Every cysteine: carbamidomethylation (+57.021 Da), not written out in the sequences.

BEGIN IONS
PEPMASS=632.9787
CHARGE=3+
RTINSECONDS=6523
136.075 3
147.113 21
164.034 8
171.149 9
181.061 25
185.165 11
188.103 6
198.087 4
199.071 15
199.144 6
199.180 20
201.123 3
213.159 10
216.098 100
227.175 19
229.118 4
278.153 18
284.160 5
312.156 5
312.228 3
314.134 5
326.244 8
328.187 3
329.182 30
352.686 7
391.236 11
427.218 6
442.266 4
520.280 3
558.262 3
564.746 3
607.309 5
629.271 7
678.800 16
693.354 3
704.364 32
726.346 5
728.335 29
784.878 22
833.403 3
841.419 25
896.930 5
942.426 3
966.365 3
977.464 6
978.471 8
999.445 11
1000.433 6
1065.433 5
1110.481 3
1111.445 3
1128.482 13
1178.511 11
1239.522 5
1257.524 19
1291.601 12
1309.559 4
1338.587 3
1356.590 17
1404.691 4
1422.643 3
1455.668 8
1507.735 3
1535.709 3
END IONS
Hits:
- SQLIVVEEGSEPSELMK plus a sodium ion in place of a proton (+21.982 Da), site not determined (strong)
Observed mass: 1895.914 Da
Explained peaks:
  147.113 y1
  278.153 y2
  391.236 y3
  520.280 y4
  607.309 y5
  704.364 y6
  352.686 y6²⁺
  833.403 y7
  977.464 y9
  1128.482 y10
  564.746 y10²⁺
  1257.524 y11
  629.271 y11²⁺
  1356.590 y12
  678.800 y12²⁺
  1455.668 y13
  728.335 y13²⁺
  784.878 y14²⁺
  841.419 y15²⁺
  216.098 b2
  329.182 b3
  442.266 b4
  1110.481 y10-H2O
  1239.522 y11-H2O
  1338.587 y12-H2O
  896.930 y16-NH3²⁺
  198.087 b2-H2O
  199.071 b2-NH3
  312.156 b3-NH3
  188.103 a2
  171.149 internal VV-CO
  185.165 internal IV-CO
  199.144 internal VV
  199.180 internal LI-CO
  201.123 internal VE-CO
  213.159 internal IV
  227.175 internal LI
  229.118 internal VE
  312.228 internal IVV
  314.134 internal SEP
  326.244 internal LIV
  328.187 internal VVE
  427.218 internal PSEL
  558.262 internal PSELM

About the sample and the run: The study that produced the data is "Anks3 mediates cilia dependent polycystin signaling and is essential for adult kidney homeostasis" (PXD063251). The sample comes from Mus musculus. Sample conditions: strain: Pkd1 flox/flox; Pax8rtTA; TetOCre; material: primary kidney cell culture; extract: anti-Anks3 immunoprecipitate, 75 kDa gel band. Proteins were proteolysed with trypsin. The measurements were made on Q Exactive Plus.